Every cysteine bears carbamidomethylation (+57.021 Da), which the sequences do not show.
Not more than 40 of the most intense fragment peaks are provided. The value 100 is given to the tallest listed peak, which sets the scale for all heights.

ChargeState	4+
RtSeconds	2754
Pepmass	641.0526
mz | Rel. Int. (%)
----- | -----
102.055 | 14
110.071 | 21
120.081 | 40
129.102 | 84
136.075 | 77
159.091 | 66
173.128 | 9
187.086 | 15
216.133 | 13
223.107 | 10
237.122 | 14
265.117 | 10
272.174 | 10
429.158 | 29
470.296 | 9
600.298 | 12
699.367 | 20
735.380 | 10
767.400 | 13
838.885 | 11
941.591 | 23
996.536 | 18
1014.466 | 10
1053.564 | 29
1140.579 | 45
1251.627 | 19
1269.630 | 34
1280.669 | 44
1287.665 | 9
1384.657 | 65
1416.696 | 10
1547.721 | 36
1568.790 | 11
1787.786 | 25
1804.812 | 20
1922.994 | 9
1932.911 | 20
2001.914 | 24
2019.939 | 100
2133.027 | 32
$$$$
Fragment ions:
102.055  immonium E
110.071  immonium H
136.075  immonium Y
159.091  immonium W
216.133  internal-SK
429.158  b3+
600.298  y4+
699.367  y5+
838.885  y14++
996.536  y8+
1014.466  b8+
1053.564  y9+
1140.579  y10+
1251.627  y11-H2O+
1269.630  y11+
1384.657  y12+
1547.721  y13+
1787.786  y15-NH3+
1804.812  y15+
1932.911  y16+
2019.939  y17+
2133.027  y18+
Interpretation: [-17.0265]-QMWISKQEYDESGPSIVHRKC 99%
Modified residues: cyclisation to pyroglutamate on the N-terminus
Chemical formula: C111H169N31O35S2
Calculated monoisotopic mass: 2560.1839 Da
Precursor error: -1.0 ppm
Observed mass: 2560.181 Da
Stretches of unproven order: Q1-W3, P14-I16, H18-C21

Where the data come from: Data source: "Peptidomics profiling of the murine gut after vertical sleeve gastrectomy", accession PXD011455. The origin of the sample is Mus musculus. The peptides were analyzed without enzymatic digestion. Instrument used: Q Exactive.